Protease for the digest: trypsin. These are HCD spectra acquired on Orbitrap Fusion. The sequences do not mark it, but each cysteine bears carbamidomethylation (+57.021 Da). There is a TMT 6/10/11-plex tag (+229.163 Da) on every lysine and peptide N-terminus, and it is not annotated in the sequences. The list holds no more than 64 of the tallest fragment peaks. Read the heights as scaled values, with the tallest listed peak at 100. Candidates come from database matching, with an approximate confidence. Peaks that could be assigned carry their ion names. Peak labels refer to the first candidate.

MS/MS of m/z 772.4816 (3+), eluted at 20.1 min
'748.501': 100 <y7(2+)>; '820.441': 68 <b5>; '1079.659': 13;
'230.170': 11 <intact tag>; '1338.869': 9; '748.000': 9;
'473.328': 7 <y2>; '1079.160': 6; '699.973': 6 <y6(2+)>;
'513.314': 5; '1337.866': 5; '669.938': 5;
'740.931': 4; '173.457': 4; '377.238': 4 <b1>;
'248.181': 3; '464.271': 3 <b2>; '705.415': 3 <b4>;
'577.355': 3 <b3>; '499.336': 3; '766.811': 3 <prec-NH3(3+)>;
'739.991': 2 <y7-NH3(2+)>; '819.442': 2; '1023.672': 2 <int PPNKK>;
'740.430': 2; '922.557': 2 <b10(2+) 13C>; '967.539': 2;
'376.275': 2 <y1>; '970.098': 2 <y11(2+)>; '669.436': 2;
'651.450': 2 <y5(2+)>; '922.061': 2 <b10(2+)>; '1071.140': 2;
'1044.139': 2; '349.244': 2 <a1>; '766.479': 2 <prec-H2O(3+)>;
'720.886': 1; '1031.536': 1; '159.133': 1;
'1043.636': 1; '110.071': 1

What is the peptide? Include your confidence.
FSLQDPPNKKPK
Confidence: almost certain
Not ruled out: nothing close

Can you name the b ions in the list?
b1, b2, b3, b4, b5 and b10.

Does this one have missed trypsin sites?
1, C-terminal to K9.

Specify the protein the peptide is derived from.
UDP-glucose 6-dehydrogenase (UGDH, O60701), residues 482 to 493.